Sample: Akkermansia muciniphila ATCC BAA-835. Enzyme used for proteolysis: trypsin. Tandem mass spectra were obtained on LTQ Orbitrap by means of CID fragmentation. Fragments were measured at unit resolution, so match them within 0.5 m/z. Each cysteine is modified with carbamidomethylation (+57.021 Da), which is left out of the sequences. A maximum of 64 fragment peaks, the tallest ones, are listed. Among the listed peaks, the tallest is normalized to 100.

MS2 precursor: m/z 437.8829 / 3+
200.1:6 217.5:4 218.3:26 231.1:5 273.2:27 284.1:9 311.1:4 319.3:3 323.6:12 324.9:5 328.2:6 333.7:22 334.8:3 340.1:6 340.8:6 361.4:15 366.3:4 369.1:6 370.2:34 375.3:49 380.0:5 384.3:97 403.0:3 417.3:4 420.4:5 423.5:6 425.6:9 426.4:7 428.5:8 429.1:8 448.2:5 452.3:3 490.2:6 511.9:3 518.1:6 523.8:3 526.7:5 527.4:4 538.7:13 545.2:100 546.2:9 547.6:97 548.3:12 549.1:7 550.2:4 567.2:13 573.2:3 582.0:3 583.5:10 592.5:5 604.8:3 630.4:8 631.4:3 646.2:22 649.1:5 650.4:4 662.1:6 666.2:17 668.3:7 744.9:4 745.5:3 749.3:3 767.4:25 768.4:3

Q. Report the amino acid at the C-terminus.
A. Lysine, i.e. K.

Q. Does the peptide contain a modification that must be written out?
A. No modification to report.

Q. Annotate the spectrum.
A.
y2 218.3
y5^2+ 273.2
b4^2+ 284.1
y6^2+ 323.6
b5^2+ 333.7
b6-H2O^2+ 375.3
b6^2+ 384.3
y4 448.2
b3 452.3
b9-H2O^2+ 538.7
y5 545.2
y5 iso1 546.2
b9^2+ 547.6
b4 567.2
b10^2+ or y10-H2O^2+ 583.5
y6 646.2
b5 666.2
b6 767.4
b6 iso1 768.4

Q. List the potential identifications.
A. {"KHWDVTPDDAK": 0.99}

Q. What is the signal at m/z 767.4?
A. That's b6 at m/z 767.4, in other words the first 6 residues (KHWDVT), charge 1+.

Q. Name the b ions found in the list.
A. b3, b4, b5, b6 and b9.

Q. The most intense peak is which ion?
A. That's y5 at m/z 545.2, in other words the last 5 residues (PDDAK), charge 1+.